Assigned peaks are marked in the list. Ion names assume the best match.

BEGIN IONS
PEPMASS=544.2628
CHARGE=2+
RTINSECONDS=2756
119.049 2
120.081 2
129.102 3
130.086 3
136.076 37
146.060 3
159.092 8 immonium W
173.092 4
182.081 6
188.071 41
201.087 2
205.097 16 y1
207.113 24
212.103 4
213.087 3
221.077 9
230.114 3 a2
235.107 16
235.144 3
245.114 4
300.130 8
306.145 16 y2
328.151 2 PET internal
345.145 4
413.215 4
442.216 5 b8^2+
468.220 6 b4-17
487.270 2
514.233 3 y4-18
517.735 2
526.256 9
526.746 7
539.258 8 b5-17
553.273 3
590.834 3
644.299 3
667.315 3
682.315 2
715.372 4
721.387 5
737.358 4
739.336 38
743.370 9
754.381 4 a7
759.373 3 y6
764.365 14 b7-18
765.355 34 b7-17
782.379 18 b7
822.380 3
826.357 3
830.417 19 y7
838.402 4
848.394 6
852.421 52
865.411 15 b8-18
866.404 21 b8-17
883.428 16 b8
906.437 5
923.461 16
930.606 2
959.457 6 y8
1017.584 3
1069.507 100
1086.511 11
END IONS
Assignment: QEARAPETW (99%)
Chemical formula: C47H70N14O16
Calculated mass: 1086.5094 Da
Matched intensity: 31%

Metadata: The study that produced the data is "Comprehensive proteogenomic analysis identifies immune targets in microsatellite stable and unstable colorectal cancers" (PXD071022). The material is from Homo sapiens. The sample: material: primary tumor tissue (sigmoid colon); clinical group: colon adenocarcinoma; extract: HLA class I peptides (W6/32 immunoprecipitation). These peptides were analyzed without prior protease digestion. The data come from Orbitrap Ascend.